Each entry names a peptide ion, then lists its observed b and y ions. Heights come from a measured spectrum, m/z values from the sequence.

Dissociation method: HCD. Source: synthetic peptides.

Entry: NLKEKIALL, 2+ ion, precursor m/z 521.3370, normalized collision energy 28
814.540  10000 (y7)
797.488  4768 (b7)
686.445  4705 (y6)
245.186  4602 (y2)
455.790  4355 (b8^2)
228.134  4050 (b2)
407.773  3850 (y7^2)
726.451  2524 (b6)
464.315  2462 (y8^2)
132.102  1957 (y1)
399.248  1537 (b7^2)
910.572  1282 (b8)
557.402  1160 (y5)
485.272  999 (b4)
613.367  933 (b5)
356.229  603 (b3)
363.729  549 (b6^2)
316.223  446 (y3)
927.624  314 (y8)
429.307  293 (y4)

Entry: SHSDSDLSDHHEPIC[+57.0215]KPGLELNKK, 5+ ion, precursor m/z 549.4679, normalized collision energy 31
629.216  10000 (b6)
668.011  6616 (y17^3)
225.098  5562 (b2)
898.536  5288 (y8)
698.903  4233 (y12^2)
593.834  2600 (y10^2)
466.271  2357 (y12^3)
449.771  2352 (y8^2)
147.113  1982 (y1)
674.263  1619 (b12^2)
427.157  1448 (b4)
705.705  1399 (y18^3)
600.658  1377 (y15^3)
514.189  1334 (b5)
639.000  1279 (y16^3)
482.196  1168 (b13^3)
831.953  1090 (y14^2)
742.300  963 (b7)
312.130  936 (b3)
502.335  876 (y4)
801.483  787 (y7)
389.251  743 (y3)
650.376  663 (y11^2)
315.112  641 (b6^2)
631.377  615 (y5)
744.048  612 (y19^3)
722.790  596 (b13^2)
763.424  518 (y13^2)
554.971  468 (y14^3)
275.208  457 (y2)
513.819  415 (y9^2)
449.845  358 (b12^3)
1081.418  341 (b10)
251.671  307 (y4^2)
667.290  290 (b18^3)
1186.661  276 (y10)
1026.631  264 (y9)

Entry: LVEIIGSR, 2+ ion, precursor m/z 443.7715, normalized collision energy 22
674.383  10000 (y6)
213.160  4385 (b2)
432.257  2554 (y4)
545.341  2238 (y5)
319.172  2086 (y3)
342.202  1770 (b3)
455.286  909 (b4)
773.452  909 (y7)
175.119  296 (y1)
387.229  269 (y7^2)
337.695  254 (y6^2)
568.370  239 (b5)
262.151  120 (y2)
216.632  114 (y4^2)

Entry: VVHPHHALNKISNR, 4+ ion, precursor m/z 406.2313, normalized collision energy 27
376.194  10000 (y3)
643.857  7095 (y11^2)
429.574  6440 (y11^3)
475.260  5879 (y12^3)
489.278  4895 (y4)
526.802  4172 (y9^2)
336.203  2693 (b3)
595.331  2690 (y10^2)
351.537  1989 (y9^3)
458.272  1879 (y8^2)
731.416  1713 (y6)
199.144  1405 (b2)
508.283  1205 (y13^3)
617.373  1058 (y5)
366.212  1057 (y6^2)
570.315  1052 (b5)
397.223  1009 (y10^3)
915.537  912 (y8)
1052.596  833 (y9)
422.754  820 (y7^2)
844.500  811 (y7)
245.143  662 (y4^2)
175.119  661 (y1)
503.272  596 (b9^2)
567.320  545 (b10^2)
289.162  531 (y2)
389.709  529 (b7^2)
309.190  437 (y5^2)
446.251  233 (b8^2)
891.495  189 (b8)
1005.538  140 (b9)
778.411  119 (b7)
707.374  117 (b6)

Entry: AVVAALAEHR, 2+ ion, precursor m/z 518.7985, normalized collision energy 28
433.746  10000 (y8^2)
767.416  9307 (y7)
171.113  7432 (b2)
696.379  7236 (y6)
866.484  5786 (y8)
625.342  5317 (y5)
512.258  5259 (y4)
270.181  5195 (b3)
384.212  3184 (y7^2)
341.218  2416 (b4)
412.255  1903 (b5)
312.178  1801 (y2)
441.220  1653 (y3)
348.693  1532 (y6^2)
483.280  953 (y9^2)
175.119  947 (y1)
525.340  692 (b6)
596.377  215 (b7)
862.478  124 (b9)
725.419  122 (b8)
965.553  71 (y9)

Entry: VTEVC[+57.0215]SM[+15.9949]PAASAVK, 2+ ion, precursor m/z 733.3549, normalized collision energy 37
643.377  10000 (y7)
201.123  3806 (b2)
404.250  3276 (y4)
330.166  3215 (b3)
1037.475  2385 (y10)
475.287  1891 (y5)
877.445  1870 (y9)
147.113  1495 (y1)
246.181  1256 (y2)
790.413  920 (y8)
317.218  901 (y3)
1136.544  672 (y11)
546.325  651 (y6)
429.234  418 (b4)
519.241  410 (y10^2)
322.192  142 (y7^2)
1265.586  133 (y12)

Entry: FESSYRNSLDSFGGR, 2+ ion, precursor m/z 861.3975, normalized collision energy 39
523.262  10000 (y5)
1199.533  4355 (b10)
277.118  3032 (b2)
952.448  2622 (y9)
723.342  2274 (y13^2)
175.119  2191 (y1)
838.405  1627 (y8)
638.289  1322 (y6)
289.162  929 (y3)
436.230  817 (y4)
751.373  775 (y7)
770.347  743 (b6)
364.150  713 (b3)
636.310  424 (y11^2)
971.422  408 (b8)
1286.565  398 (b11)
232.140  345 (y2)
1084.506  297 (b9)
679.826  154 (y12^2)
884.390  133 (b7)
554.778  120 (y10^2)

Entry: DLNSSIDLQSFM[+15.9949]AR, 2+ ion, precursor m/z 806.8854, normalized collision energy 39
229.118  10000 (b2)
175.119  6421 (y1)
627.292  4336 (y5)
343.161  4226 (b3)
983.461  3877 (y8)
755.350  3545 (y6)
246.156  3254 (y2)
868.435  3113 (y7)
540.260  1760 (y4)
393.191  1459 (y3)
430.193  1438 (b4)
1096.546  1061 (y9)
1183.578  560 (y10)
517.225  503 (b5)
1270.610  467 (y11)
630.309  304 (b6)

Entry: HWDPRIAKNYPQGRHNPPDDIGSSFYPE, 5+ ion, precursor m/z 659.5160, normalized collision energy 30
245.113  10000 (y2)
439.172  5063 (b3)
799.053  1179 (b20^3)
913.776  819 (b24^3)
985.996  571 (b16^2)
408.177  537 (y3)
324.146  430 (b2)
855.755  403 (b22^3)
657.666  365 (b16^3)
836.747  354 (b21^3)
962.799  302 (b25^3)
884.765  295 (b23^3)
760.711  224 (b19^3)
641.328  159 (b10^2)
928.974  113 (b15^2)
148.060  106 (y1)
805.410  53 (b6)
690.017  46 (b17^3)
1140.562  45 (b19^2)

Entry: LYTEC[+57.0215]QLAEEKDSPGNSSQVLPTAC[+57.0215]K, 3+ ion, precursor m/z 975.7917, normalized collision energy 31
576.281  10000 (y5)
689.365  2981 (y6)
277.155  2218 (b2)
307.143  1804 (y2)
788.433  1188 (y7)
378.181  1143 (y3)
679.840  1080 (y13^2)
1358.673  1074 (y13)
1009.478  909 (y19^2)
1003.524  816 (y9)
1090.556  669 (y10)
479.228  636 (y4)
1325.110  559 (y24^2)
909.439  547 (y17^2)
1210.065  472 (y22^2)
1066.020  446 (y20^2)
916.492  445 (y8)
795.334  437 (b6)
973.960  400 (y18^2)
1445.705  368 (y14)
844.917  358 (y16^2)
1261.620  331 (y12)
908.418  317 (b7)
1567.694  312 (b13)
507.245  310 (b4)
1560.732  296 (y15)
147.113  295 (y1)
1274.586  289 (y23^2)
1274.597  289 (b23^2)
1130.050  233 (y21^2)
667.276  163 (b5)
979.455  150 (b8)
1108.498  132 (b9)
723.356  127 (y14^2)
1480.662  116 (b12)
1406.642  94 (y25^2)
1688.827  78 (y16)
288.644  72 (y5^2)

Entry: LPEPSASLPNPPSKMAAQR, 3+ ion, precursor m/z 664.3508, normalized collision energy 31
826.433  10000 (y16^2)
493.266  7251 (y9^2)
598.814  4553 (y11^2)
1196.620  3984 (y11)
985.525  2837 (y9)
340.187  2786 (b3)
211.144  2612 (b2)
888.472  2489 (y8)
777.906  2407 (y15^2)
698.872  1818 (y13^2)
734.390  1686 (y14^2)
890.954  1437 (y17^2)
655.356  1179 (y12^2)
795.425  1108 (b8)
1006.520  1072 (b10)
576.292  947 (y5)
445.252  733 (y4)
444.740  586 (y8^2)
791.419  498 (y7)
175.119  484 (y1)
682.341  469 (b7)
595.309  469 (b6)
939.481  441 (y18^2)
550.287  433 (y10^2)
1099.568  406 (y10)
892.477  378 (b9)
374.215  297 (y3)
704.387  169 (y6)
524.271  88 (b5)